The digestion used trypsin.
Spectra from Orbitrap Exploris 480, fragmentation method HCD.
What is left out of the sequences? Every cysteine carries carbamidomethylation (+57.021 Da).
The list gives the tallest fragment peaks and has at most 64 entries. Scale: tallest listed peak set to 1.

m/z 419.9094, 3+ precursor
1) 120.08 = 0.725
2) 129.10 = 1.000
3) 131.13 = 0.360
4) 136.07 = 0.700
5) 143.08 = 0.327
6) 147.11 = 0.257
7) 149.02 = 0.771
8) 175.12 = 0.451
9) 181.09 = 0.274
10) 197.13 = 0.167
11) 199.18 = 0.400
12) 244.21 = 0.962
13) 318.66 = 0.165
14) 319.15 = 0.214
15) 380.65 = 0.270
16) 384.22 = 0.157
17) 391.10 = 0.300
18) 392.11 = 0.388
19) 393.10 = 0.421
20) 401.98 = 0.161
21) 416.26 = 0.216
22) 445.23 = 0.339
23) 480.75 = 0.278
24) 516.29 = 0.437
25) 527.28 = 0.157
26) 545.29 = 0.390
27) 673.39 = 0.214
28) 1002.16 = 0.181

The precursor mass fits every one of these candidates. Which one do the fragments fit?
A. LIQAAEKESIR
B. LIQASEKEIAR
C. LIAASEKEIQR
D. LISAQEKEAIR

Chosen: C (LIAASEKEIQR).

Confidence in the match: 99%
Annotated peaks: 175.12 (y(1)), 199.18 (a(2)), 416.26 (y(3)), 445.23 (y(7)^2), 480.75 (y(8)^2), 527.28 (y(4)-18), 545.29 (y(4)), 673.39 (y(5))